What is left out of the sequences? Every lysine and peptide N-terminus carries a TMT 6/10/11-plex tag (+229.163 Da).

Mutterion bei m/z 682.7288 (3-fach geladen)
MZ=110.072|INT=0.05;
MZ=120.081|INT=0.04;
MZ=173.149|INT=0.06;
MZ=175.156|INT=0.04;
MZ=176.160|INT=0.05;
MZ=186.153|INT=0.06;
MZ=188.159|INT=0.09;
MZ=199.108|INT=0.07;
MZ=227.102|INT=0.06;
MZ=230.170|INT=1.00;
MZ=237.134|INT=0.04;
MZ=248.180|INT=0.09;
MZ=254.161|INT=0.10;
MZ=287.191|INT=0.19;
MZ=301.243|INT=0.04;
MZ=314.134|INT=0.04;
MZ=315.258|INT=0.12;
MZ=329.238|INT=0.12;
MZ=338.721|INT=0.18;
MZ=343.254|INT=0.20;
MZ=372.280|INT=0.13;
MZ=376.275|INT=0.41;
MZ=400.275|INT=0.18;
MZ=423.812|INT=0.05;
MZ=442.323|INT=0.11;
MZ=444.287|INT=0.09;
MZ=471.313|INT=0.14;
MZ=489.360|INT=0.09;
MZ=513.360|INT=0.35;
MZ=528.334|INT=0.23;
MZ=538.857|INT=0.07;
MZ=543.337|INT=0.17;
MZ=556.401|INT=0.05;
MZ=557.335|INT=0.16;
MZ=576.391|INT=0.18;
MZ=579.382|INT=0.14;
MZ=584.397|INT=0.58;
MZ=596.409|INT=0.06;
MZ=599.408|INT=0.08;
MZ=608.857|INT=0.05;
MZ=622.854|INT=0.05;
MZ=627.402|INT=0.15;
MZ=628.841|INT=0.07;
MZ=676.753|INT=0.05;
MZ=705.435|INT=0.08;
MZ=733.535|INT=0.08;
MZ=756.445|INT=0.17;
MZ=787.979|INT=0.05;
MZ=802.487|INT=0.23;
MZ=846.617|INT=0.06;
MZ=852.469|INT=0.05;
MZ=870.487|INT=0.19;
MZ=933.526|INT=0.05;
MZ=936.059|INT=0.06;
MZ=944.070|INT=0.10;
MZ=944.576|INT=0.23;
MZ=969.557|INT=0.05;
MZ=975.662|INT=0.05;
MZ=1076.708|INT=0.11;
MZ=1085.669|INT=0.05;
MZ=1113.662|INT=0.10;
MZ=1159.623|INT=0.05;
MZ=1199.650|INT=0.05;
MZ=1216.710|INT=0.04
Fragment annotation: 376.275 [y1 +K] | 489.360 [y2 +L] | 576.391 [y3 +S] | 705.435 [y4 +E] | 802.487 [y5 +P] | 933.526 [y6 +M] | 1159.623 [y8 +PE] | 628.841 [y9++ +P] | 852.469 [y13++] | 343.254 [b1 +L] | 596.409 [b3 +PR] | 444.287 [b6++ +PPP] | 1113.662 [b8 +PE] | 557.335 [b8++] | 622.854 [b9++ +M] | 579.382 [b3-NH3] | 338.721 [b4-NH3++] | 315.258 [a1] | 1085.669 [a8] | 314.134 [internal-PES] | 230.170 [intact tag]
Putative IDs:
1. LPRPPPPEMPESLK, 0.99
Modified residues: only the fixed ones | Formula: C88[13C]8H158N20[15N]2O24S | Precursor error: -5.0 ppm | Explained intensity: 42% | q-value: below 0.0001 | Order not shown by the fragments: P2-R3, P7-E8
Further peaks fit a co-eluting peptide: GLAGVENVTELKK/3 at m/z 682.42, with 400.275 [b2] | 471.313 [b3] | 528.334 [b4] | 627.402 [b5] | 733.535 [y2] | 756.445 [b6] | 846.617 [y3] | 870.487 [b7] | 969.557 [b8] | 975.662 [y4] | 1076.708 [y5] | 1199.650 [b10]

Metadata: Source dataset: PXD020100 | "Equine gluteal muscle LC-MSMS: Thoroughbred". Material from Equus caballus was analysed. The sample: strain: Thoroughbred; material: gluteus medius muscle; mixed groups: 5 RER-susceptible and 5 control horses in one TMT11 multiplex. Digest: trypsin. Recorded on Q Exactive HF.